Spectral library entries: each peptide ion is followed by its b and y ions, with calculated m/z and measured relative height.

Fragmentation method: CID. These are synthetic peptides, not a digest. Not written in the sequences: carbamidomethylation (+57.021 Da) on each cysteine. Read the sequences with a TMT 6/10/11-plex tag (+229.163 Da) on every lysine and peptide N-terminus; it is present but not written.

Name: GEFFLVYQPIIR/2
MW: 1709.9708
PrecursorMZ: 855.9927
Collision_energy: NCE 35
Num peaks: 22
287.192 5 b1
288.203 2 y2
416.234 23 b2
498.340 18 y4
563.303 20 b3
574.845 1 y9(2+)
626.398 12 y5
648.379 2 y10(2+)
710.371 40 b4
712.900 2 y11(2+)
789.462 44 y6
823.455 100 b5
888.530 30 y7
922.524 65 b6
1001.614 28 y8
1085.587 28 b7
1148.683 25 y9
1213.646 46 b8
1295.751 27 y10
1423.782 4 b10
1424.794 9 y11
1536.866 3 b11

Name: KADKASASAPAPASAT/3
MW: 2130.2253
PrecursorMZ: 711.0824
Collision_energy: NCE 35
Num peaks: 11
387.250 1 b3(2+)
446.225 8 y5
614.314 4 y7
680.432 3 b7(2+)
723.948 4 b8(2+)
759.466 21 b9(2+)
773.492 1 b3
807.993 2 b10(2+)
843.421 100 y10
927.556 17 b13(2+)
971.072 8 b14(2+)

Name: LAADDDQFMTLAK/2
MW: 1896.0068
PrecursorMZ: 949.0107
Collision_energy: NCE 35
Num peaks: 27
343.254 12 b1
376.276 35 y1
414.291 14 b2
447.313 16 y2
485.328 11 b3
560.397 12 y3
600.355 45 b4
661.445 22 y4
706.850 3 y10(2+)
715.382 100 b5
742.369 2 y11(2+)
777.887 2 y12(2+)
792.485 20 y5
830.409 58 b6
939.553 7 y6
958.468 13 b7
1067.612 35 y7
1105.536 14 b8
1182.639 35 y8
1236.577 11 b9
1297.666 35 y9
1337.625 4 b10
1412.693 10 y10
1450.708 6 b11
1483.730 9 y11
1521.746 16 b12
1554.767 13 y12

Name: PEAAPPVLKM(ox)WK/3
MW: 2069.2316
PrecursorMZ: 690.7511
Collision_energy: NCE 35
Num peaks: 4
456.266 50 b2
598.340 100 b4
736.957 50 y8(2+)
807.994 50 y10(2+)

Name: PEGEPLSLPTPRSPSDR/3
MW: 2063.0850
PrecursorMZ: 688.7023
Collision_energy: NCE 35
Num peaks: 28
407.712 2 y7(2+)
456.266 8 b2
458.236 1 y8(2+)
474.231 3 y4
506.762 3 y9(2+)
513.287 3 b3
561.263 5 y5
563.304 3 y10(2+)
606.820 2 y11(2+)
642.330 26 b4
663.362 3 y12(2+)
711.889 28 y13(2+)
717.364 2 y6
739.382 1 b5
752.422 5 b12(2+)
776.410 2 y14(2+)
795.938 5 b13(2+)
804.921 20 y15(2+)
844.464 2 b14(2+)
852.466 5 b6
869.442 3 y16(2+)
887.980 3 b15(2+)
915.464 1 y8
939.498 8 b7
945.494 100 b16(2+)
1052.583 6 b8
1149.635 1 b9
1250.683 2 b10

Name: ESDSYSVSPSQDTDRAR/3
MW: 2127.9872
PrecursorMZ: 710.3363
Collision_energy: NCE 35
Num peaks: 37
201.632 20 y3(2+)
246.156 8 y2
259.146 2 y4(2+)
309.670 70 y5(2+)
359.213 11 b1
367.183 5 y6(2+)
402.257 15 y3
431.212 8 y7(2+)
446.245 3 b2
474.728 2 y8(2+)
517.284 1 y4
523.255 43 y9(2+)
561.272 89 b3
566.771 23 y10(2+)
616.305 11 y11(2+)
618.332 8 y5
648.304 23 b4
659.821 15 y12(2+)
733.359 3 y6
741.353 5 y13(2+)
784.869 100 y14(2+)
811.367 22 b5
842.382 6 y15(2+)
861.417 4 y7
885.898 26 y16(2+)
898.399 34 b6
942.426 28 b15(2+)
948.449 2 y8
977.945 40 b16(2+)
997.468 26 b7
1045.502 11 y9
1084.500 30 b8
1132.534 3 y10
1231.603 1 y11
1396.643 2 b11
1511.670 26 b12
1727.745 15 b14